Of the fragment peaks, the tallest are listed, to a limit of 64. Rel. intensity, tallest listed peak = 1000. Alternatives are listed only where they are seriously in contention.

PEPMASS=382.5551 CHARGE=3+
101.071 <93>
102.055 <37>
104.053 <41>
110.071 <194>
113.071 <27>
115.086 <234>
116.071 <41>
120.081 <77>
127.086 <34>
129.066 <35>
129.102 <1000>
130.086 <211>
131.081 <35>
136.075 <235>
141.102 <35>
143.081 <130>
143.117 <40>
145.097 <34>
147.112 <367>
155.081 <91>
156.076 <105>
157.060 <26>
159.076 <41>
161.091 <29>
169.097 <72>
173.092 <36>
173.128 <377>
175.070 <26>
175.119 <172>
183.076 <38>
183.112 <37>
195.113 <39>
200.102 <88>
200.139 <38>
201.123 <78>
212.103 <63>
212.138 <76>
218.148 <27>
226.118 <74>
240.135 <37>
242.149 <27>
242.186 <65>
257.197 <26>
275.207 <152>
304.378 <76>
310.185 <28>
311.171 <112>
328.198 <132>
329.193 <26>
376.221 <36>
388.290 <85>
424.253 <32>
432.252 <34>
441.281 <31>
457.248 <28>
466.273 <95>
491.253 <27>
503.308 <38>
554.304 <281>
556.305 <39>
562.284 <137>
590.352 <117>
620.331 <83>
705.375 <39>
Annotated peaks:
ion	m/z
immonium Q	101.07
y(1)-H2O	129.10
y(1)-NH3	130.09
y(1)	147.11
b(2)-NH3	183.11
b(2)	200.14
b(4)-H2O++	212.14
y(2)-H2O	257.20
y(2)	275.21
b(3)-H2O	310.19
b(3)-NH3	311.17
b(3)	328.20
y(3)	388.29
b(4)-NH3	424.25
b(4)	441.28
b(5)	556.31
y(5)	590.35
y(6)	705.38
Putative peptide: KAQLDSDIKK [high, 99%]
Chemical formula: C49H88N14O17; Calculated mass: 1144.6452 Da; Precursor mass error: -1.5 ppm; Backbone bonds with an ion: 7 of 9; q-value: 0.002; Measured neutral mass: 1144.643 Da; Residues whose order the peaks leave open: K1-A2, S6-D7

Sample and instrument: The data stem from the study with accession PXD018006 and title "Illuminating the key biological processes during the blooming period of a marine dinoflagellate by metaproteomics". Species: Prorocentrum donghaiense. Sample conditions: material: cells (field phytoplankton); setting: coastal sea, dinoflagellate bloom area; extract: tryptic peptides, high-pH reversed-phase fraction. The protease used was trypsin. Fragmentation was carried out by HCD, with Q Exactive HF as the instrument.